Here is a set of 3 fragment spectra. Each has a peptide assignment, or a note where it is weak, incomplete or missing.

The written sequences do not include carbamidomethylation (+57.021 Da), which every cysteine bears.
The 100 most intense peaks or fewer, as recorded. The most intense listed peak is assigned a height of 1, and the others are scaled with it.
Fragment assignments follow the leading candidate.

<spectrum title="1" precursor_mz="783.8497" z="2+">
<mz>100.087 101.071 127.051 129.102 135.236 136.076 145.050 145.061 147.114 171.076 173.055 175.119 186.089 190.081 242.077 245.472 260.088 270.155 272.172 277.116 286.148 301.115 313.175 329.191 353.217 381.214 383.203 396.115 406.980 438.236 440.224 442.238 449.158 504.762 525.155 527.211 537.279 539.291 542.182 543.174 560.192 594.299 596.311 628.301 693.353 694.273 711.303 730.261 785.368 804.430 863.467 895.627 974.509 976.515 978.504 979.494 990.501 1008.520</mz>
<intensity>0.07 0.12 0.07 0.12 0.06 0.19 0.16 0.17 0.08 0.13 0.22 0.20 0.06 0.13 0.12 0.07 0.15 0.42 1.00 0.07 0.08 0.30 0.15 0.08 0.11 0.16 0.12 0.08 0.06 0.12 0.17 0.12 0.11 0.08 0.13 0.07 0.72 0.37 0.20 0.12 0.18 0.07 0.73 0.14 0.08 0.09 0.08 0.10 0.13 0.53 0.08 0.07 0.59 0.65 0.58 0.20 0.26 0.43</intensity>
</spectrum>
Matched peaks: nothing assigned
Putative peptide: unidentified
Neutral mass: 1565.685 Da

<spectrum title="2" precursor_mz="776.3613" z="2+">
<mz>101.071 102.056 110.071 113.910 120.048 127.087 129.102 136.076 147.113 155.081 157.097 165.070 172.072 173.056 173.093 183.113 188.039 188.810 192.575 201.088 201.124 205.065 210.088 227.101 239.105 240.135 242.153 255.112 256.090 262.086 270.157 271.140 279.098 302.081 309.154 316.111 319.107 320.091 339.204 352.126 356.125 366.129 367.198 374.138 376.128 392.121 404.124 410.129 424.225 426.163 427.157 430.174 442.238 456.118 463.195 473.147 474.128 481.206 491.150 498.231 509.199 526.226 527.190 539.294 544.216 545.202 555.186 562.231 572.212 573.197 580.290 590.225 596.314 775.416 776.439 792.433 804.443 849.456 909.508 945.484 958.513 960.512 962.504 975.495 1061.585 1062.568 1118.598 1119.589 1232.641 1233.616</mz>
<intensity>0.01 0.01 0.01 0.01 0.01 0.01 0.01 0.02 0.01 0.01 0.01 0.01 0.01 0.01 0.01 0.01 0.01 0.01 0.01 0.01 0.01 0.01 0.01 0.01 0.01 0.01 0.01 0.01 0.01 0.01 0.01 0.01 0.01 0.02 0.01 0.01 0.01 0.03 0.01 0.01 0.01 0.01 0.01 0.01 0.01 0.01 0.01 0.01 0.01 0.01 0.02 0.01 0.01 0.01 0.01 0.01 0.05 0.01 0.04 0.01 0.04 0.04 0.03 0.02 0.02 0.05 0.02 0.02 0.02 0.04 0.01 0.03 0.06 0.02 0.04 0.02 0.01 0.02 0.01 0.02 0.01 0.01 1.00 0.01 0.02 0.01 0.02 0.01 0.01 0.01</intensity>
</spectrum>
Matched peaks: nothing assigned
Putative peptide: unknown
Neutral mass: 1550.708 Da

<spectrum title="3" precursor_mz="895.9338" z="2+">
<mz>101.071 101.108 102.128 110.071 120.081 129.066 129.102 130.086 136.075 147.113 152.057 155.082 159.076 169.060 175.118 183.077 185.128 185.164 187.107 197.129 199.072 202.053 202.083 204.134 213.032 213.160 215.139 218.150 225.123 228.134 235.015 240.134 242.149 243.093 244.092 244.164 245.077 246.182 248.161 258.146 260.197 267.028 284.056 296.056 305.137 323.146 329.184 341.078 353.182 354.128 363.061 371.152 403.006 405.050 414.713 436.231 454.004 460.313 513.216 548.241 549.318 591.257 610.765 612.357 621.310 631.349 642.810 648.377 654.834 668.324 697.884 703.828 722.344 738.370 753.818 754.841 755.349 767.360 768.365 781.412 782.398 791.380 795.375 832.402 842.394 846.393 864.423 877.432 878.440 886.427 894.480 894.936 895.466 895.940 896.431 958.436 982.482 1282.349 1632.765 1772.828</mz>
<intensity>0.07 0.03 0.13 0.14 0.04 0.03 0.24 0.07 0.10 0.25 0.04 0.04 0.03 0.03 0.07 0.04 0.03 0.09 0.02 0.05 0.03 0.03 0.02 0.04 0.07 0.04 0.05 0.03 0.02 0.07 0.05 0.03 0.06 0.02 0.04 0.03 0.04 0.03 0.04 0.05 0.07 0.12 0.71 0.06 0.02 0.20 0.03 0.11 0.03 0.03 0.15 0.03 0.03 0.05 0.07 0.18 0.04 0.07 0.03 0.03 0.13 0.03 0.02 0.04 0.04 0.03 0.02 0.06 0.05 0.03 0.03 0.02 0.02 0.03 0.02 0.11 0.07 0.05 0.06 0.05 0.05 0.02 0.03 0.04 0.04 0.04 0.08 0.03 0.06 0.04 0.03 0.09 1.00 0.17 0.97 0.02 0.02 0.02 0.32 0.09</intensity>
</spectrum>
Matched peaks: nothing assigned
Putative peptide: no confident match
Neutral mass: 1789.853 Da

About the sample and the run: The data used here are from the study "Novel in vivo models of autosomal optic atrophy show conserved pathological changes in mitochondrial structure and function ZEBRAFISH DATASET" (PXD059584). Species sampled: Danio rerio. 25 larval heads lysed in LYSE buffer with beads and sonication; iST kit (PreOmics) digestion; C18 nano-LC (Ultimate 3000 RSLCnano) on Q Exactive, HCD; MaxQuant label-free quantification. Enzyme used for proteolysis: trypsin. What were the spectra measured on? Q Exactive. Fragments with a clear isotope pattern were recalculated as singly charged ions.